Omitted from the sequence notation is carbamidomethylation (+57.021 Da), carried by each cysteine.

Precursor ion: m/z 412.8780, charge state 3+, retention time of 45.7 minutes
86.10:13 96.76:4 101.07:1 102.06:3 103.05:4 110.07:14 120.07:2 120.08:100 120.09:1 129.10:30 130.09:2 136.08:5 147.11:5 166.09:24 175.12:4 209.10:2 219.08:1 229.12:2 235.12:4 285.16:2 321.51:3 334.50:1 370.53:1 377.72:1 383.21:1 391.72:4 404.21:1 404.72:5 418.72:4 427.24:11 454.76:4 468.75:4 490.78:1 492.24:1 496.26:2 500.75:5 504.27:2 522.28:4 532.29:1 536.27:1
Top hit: KKQYPHAM[+15.9949]AF
Match confidence: 99%
Modifications: oxidation on M8; Monoisotopic mass: 1235.6121 Da; Explained intensity: 75%; Backbone bonds with an ion: 5 of 9; Neutral mass: 1235.612 Da
Assignments:
  166.09 y(1)
  129.10 b(2)^2+
  391.72 b(6)^2+
  427.24 b(7)^2+
  500.75 b(8)^2+
  536.27 b(9)^2+
  383.21 b(6)-NH3^2+
  418.72 b(7)-NH3^2+
  492.24 b(8)-NH3^2+
  209.10 HA internal
  219.08 AM[+15.9949] internal
  235.12 PH internal
  101.07 immonium Q
  110.07 immonium H
  120.08 immonium F
  136.08 immonium Y

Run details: Origin (species): Trichoplax sp. H2. Experimental condition: material: whole animals. The proteins underwent trypsin digestion. Setup: Q Exactive, HCD.